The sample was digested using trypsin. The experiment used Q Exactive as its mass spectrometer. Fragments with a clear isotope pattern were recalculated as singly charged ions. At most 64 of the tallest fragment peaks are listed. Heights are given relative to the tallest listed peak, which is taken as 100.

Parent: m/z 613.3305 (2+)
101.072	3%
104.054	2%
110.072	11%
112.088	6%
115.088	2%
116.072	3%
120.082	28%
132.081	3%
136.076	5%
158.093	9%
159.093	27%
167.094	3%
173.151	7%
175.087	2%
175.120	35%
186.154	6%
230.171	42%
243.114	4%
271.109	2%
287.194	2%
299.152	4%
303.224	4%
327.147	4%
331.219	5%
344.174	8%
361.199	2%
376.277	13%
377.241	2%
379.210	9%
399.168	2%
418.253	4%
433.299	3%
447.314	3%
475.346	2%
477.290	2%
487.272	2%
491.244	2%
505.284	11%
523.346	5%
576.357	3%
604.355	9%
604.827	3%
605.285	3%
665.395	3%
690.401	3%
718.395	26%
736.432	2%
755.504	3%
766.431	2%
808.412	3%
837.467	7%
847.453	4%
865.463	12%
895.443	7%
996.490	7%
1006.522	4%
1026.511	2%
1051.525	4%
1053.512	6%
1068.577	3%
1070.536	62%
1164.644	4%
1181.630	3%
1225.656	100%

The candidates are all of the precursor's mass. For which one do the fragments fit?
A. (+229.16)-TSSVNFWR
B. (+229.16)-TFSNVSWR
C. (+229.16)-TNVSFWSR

(+229.16)-TSSVNFWR, listed as A. Totals of matched b and y ions: 10 for A, 6 for B and 4 for C.

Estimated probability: 99%
Labelled peaks:
- 112.088: imm. R-17
- 120.082: imm. F
- 158.093: y1-17
- 159.093: imm. W
- 175.120: y1
- 230.171: tag ion
- 303.224: a1
- 331.219: b1
- 344.174: y2-17
- 361.199: y2
- 418.253: b2
- 477.290: a3
- 487.272: b3-18
- 491.244: y3-17
- 505.284: b3
- 576.357: a4
- 604.355: b4
- 605.285: y4-17
- 690.401: a5
- 718.395: b5
- 808.412: y6
- 837.467: a6
- 847.453: b6-18
- 865.463: b6
- 895.443: y7
- 1225.656: p